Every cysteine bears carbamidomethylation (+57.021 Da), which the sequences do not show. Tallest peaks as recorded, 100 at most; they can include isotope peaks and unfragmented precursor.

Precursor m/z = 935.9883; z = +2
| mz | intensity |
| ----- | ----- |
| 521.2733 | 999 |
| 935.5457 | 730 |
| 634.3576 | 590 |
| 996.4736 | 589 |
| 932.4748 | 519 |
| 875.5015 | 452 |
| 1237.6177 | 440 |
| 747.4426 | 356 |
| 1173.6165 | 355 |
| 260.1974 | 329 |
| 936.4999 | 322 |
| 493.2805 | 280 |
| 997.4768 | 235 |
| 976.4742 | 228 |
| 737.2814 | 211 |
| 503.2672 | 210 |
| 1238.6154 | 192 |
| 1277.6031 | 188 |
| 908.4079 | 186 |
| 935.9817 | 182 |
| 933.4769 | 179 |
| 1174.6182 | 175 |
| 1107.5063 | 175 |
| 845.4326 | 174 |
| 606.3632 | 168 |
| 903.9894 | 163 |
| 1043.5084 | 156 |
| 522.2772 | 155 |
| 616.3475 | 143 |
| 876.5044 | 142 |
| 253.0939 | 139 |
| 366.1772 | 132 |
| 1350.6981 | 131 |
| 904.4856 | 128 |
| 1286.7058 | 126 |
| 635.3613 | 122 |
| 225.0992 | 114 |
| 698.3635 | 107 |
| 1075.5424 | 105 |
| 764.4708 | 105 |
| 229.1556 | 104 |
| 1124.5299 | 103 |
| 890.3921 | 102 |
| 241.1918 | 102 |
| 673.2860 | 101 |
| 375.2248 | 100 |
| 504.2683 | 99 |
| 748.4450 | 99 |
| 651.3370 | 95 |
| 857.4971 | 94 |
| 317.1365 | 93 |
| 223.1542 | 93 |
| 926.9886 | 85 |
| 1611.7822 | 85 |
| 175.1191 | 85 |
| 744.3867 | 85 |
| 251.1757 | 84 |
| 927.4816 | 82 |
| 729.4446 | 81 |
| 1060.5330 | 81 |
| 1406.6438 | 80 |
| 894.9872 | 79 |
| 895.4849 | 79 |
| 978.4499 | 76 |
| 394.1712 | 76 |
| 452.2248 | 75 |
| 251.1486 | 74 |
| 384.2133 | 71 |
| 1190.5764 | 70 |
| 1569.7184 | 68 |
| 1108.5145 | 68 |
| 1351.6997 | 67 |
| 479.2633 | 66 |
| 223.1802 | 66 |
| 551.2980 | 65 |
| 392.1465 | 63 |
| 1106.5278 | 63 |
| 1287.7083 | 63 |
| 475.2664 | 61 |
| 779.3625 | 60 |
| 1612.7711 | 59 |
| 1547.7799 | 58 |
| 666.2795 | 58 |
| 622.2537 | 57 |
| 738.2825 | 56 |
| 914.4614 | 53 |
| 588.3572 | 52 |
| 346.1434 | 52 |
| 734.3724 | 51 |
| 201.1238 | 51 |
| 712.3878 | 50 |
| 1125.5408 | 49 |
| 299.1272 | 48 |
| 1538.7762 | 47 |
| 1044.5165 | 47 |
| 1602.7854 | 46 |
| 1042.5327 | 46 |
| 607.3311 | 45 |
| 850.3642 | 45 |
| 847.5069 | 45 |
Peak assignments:
internal-HI-CO: 223.1542
internal-DH-CO: 225.0992
a2: 241.1918
internal-HI: 251.1486
b2-H2O: 251.1757
internal-DH: 253.0939
y2: 260.1974
internal-PTM(+15.99): 346.1434
internal-LDH: 366.1772
y3: 375.2248
b3: 384.2133
internal-FED: 392.1465
internal-LDHI: 479.2633
a4: 493.2805
b4-H2O: 503.2672
b4-H2O iso1: 504.2683
b4: 521.2733
b4 iso1: 522.2772
a5: 606.3632
b5-H2O: 616.3475
internal-PTM(+15.99)FE: 622.2537
b5: 634.3576
b5 iso1: 635.3613
y5: 651.3370
y12-CH4SO(2+): 712.3878
y6-CH4SO: 734.3724
internal-PTM(+15.99)FED: 737.2814
internal-PTM(+15.99)FED iso1: 738.2825
y12(2+): 744.3867
b6: 747.4426
b6 iso1: 748.4450
a7: 847.5069
b7-H2O: 857.4971
b7: 875.5015
b7 iso1: 876.5044
precursor-CH4SO(2+): 903.9894
precursor-CH4SO(2+) iso1: 904.4856
precursor-H2O(2+): 926.9886
y8-CH4SO: 932.4748
y8-CH4SO iso1: 933.4769
precursor(2+): 935.9817
y8: 996.4736
y8 iso1: 997.4768
y9-CH4SO: 1060.5330
y9-H2O: 1106.5278
y9-NH3: 1107.5063
y9-NH3 iso1: 1108.5145
y9: 1124.5299
y9 iso1: 1125.5408
y10-CH4SO: 1173.6165
y10-CH4SO iso1: 1174.6182
y10: 1237.6177
y10 iso1: 1238.6154
y11-CH4SO: 1286.7058
y11-CH4SO iso1: 1287.7083
y11: 1350.6981
y11 iso1: 1351.6997
b13-CH4SO: 1547.7799
y13: 1602.7854
b13: 1611.7822
Best match: (+42.01)-LLDHILQPTM(+15.99)FEDIK
Probability: 0.85
Alternatives: something unlisted (0.15)
Modified residues: acetylation on the N-terminus and oxidation on M10
Cleavages seen: 9 of 14
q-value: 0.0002
Residues whose order the peaks leave open: L1-L2, P8-M10, F11-E12, I14-K15

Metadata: Species of origin: Bombyx mori. Recorded for this sample: material: whole animal; time: pupa, day 3 post-pupation; stage: pupa. Proteolysis: trypsin. Note that the data were acquired on Orbitrap Exploris 480 with HCD fragmentation.